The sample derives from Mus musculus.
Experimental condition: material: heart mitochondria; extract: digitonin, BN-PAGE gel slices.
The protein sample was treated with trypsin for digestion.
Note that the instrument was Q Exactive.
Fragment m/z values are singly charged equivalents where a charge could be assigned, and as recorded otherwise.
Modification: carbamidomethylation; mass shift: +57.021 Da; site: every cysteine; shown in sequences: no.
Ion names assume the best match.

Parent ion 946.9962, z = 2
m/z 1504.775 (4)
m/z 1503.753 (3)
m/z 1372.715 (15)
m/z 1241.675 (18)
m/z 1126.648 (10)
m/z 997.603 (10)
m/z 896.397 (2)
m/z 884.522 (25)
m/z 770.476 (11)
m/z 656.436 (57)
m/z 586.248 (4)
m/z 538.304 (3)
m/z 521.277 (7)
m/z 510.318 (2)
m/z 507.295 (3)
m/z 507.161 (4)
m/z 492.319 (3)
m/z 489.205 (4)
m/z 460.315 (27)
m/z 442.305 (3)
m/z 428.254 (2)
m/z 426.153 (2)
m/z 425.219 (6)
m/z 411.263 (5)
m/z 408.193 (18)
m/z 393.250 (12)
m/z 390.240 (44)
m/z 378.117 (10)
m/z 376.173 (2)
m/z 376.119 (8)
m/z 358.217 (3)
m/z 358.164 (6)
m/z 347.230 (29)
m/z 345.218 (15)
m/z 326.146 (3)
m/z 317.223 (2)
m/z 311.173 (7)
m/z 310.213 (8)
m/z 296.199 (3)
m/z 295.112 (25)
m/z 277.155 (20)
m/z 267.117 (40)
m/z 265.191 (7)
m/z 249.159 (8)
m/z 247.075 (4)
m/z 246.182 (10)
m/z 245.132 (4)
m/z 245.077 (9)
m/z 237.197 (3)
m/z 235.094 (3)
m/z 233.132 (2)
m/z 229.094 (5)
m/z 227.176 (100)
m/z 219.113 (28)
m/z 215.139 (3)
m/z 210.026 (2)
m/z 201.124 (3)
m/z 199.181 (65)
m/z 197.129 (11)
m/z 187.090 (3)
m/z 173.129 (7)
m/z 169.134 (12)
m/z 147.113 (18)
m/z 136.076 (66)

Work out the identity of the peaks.
147.11 = y1 +K, 246.18 = y2 +V, 347.23 = y3 +T, 460.32 = y4 +L, 656.44 = y6 +PV, 770.48 = y7 +N, 884.52 = y8 +N, 997.60 = y9 +I, 1126.65 = y10 +E, 1241.68 = y11 +D, 1372.72 = y12 +M, 1503.75 = y13 +M, 227.18 = b2 +IL, 390.24 = b3 +Y, 521.28 = b4 +M, 896.40 = b7 +MDE, 442.31 = y4-H2O, 199.18 = a2, 169.13 = PV-CO internal, 173.13 = TV-CO internal, 197.13 = PV internal, 201.12 = TV internal, 215.14 = LT internal, 229.09 = NN internal, 245.08 = DE internal, 247.08 = MD internal, 249.16 = LY-CO internal, 267.12 = YM-CO internal, 277.16 = LY internal, 295.11 = YM internal, 310.21 = PVL internal, 311.17 = NPV internal, 326.15 = NNP internal, 358.16 = DEI internal, 376.12 = MDE internal, 378.12 = MMD internal, 408.19 = LYM internal, 411.26 = PVLT internal, 426.15 = YMM internal, 489.21 = MDEI internal, 507.16 = MMDE internal, 136.08 = imm. Y

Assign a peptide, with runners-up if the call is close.
ILYMMDEINNPVLTVK (99%)